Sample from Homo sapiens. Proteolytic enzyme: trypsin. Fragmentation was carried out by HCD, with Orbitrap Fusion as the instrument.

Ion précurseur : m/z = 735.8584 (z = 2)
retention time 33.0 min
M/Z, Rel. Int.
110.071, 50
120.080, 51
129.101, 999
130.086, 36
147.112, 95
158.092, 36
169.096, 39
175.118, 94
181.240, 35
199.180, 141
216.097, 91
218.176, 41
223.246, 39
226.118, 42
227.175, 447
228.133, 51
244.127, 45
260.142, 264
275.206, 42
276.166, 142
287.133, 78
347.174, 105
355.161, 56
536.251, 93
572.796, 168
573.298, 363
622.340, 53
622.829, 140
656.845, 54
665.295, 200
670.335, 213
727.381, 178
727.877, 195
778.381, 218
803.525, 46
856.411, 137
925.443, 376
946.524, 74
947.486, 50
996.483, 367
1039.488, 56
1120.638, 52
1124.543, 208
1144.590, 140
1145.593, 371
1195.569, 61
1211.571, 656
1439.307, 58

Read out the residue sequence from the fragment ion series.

The precursor is at m/z 735.8584, its charge is 2+, and its neutral mass is 1469.702 Da.

From the C-terminus, the y series, with water plus one proton (19.018) as its origin:
y1 175.118: +156.100 = R
y2 276.166: +101.048 = T
y4 536.251: +260.085 = a gap consistent with E + M
y5 665.295: +129.044 = E
y6 778.381: +113.086 = L/I
y7 925.443: +147.062 = F
y8 996.483: +71.040 = A
y9 1124.543: +128.060 = Q
y10 1211.571: +87.028 = S
Spacing between the final y ion and MH+: 259.14 = a gap consistent with K + M

b series, N-terminal end first, starting from the mass of a proton (1.007):
b2 260.142: +259.135 = a gap consistent with K + M
b3 347.174: +87.032 = S

From these steps alone: {259.135}SQAFLE{260.085}TR. L is written for L/I.

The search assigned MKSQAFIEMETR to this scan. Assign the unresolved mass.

MK accounts for the 259.135 gap (calc. 259.135).
ME accounts for the 260.085 gap (calc. 260.083).
Its calculated mass is 1469.701 Da, and the precursor gives 1469.702.

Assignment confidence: secure, 99%
Peak assignments:
120.080 → imm(F)
158.092 → y1-17
175.118 → y1
216.097 → internal-SQ
260.142 → b2
276.166 → y2
287.133 → internal-SQA
347.174 → b3
536.251 → y4
665.295 → y5
670.335 → y11^2
778.381 → y6
925.443 → y7
996.483 → y8
1124.543 → y9
1211.571 → y10